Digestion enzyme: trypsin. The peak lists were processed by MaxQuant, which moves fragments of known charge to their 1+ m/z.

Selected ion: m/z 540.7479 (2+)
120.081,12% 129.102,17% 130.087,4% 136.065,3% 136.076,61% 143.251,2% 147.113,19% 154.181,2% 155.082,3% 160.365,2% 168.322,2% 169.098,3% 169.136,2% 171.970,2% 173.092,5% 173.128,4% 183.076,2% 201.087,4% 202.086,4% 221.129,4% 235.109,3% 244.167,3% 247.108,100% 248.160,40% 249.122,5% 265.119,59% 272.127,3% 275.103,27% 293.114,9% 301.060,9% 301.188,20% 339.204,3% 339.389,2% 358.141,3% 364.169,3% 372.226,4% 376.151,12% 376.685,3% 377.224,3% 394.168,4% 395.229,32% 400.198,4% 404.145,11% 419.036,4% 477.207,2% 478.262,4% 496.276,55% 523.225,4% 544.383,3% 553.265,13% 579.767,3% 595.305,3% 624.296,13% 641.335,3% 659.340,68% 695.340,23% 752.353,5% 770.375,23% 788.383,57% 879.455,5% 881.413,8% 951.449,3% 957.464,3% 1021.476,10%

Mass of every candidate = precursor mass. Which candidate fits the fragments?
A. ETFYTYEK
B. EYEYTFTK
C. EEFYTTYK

EYEYTFTK, candidate B. Totals of matched b and y ions: 2 for A, 8 for B and 2 for C.

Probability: 0.99
Annotated peaks:
659.340 → y5
136.076 → immonium Y
265.119 → a2
788.383 → y6
496.276 → y4
248.160 → y2
395.229 → y3
275.103 → b2-18
770.375 → y6-18
147.113 → y1
129.102 → y1-18
120.081 → immonium F
404.145 → b3-18
293.114 → b2
249.122 → internal-TF
478.262 → y4-18
130.087 → y1-17
221.129 → internal-TF-28
641.335 → y5-18
951.449 → y7